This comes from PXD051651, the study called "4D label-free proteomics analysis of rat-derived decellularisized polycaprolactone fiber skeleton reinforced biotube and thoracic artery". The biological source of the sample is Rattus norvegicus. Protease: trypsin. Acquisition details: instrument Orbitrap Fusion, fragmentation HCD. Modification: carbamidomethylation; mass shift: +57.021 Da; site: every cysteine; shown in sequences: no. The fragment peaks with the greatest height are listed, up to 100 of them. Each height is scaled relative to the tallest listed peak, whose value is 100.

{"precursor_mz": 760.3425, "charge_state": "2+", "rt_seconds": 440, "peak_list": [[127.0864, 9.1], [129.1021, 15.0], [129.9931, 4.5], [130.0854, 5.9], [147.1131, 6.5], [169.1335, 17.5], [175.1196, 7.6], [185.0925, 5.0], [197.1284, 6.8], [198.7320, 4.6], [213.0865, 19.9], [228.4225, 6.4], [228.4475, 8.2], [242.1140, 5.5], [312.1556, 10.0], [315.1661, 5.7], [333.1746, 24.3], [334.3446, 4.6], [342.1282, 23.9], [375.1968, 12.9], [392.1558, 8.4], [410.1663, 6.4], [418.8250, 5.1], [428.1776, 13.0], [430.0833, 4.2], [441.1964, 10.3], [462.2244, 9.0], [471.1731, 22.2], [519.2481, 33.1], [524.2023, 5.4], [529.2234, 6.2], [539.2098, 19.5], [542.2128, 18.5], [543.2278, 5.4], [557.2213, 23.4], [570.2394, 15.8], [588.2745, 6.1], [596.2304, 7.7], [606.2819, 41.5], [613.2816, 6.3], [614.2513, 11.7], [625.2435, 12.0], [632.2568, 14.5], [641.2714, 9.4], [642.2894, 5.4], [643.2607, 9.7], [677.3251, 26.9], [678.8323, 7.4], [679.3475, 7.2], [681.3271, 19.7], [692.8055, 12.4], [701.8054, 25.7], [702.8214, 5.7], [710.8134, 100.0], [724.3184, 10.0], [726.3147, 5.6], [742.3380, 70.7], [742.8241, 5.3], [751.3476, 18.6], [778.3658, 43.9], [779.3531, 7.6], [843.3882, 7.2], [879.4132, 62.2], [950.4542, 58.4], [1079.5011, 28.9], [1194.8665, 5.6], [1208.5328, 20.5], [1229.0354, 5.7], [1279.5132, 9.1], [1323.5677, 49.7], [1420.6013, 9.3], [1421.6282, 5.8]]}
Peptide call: VPDEEATTASGSGGNK
Confidence: good, 90%
Modifications: none; Chemical formula: C60H98N18O28; Calculated mass: 1518.6798 Da; Intensity explained: 70%; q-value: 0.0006; Protein match: Leukosialin (Spn, P13838); Position in protein: 286-301; Observed mass: 1518.670 Da; Order not fixed by the main ion series: G13-N15
Identified fragments: [(129.1021, "y(1)-H2O"), (130.0854, "y(1)-NH3"), (147.1131, "y(1)"), (169.1335, "a(2)"), (185.0925, "int PD-CO"), (197.1284, "b(2)"), (213.0865, "int PD"), (312.1556, "b(3)"), (342.1282, "int PDE"), (375.1968, "y(4)"), (441.1964, "b(4)"), (462.2244, "y(5)"), (471.1731, "int PDEE"), (519.2481, "y(6)"), (570.2394, "b(5)"), (588.2745, "y(7)-H2O"), (606.2819, "y(7)"), (613.2816, "a(6)"), (641.2714, "b(6)"), (677.3251, "y(8)"), (701.8054, "y(15)-H2O^2"), (710.8134, "y(15)^2"), (724.3184, "b(7)-H2O"), (742.3380, "b(7)"), (751.3476, "prec-H2O^2"), (778.3658, "y(9)"), (843.3882, "b(8)"), (879.4132, "y(10)"), (950.4542, "y(11)"), (1079.5011, "y(12)"), (1208.5328, "y(13)"), (1323.5677, "y(14)"), (1420.6013, "y(15)")]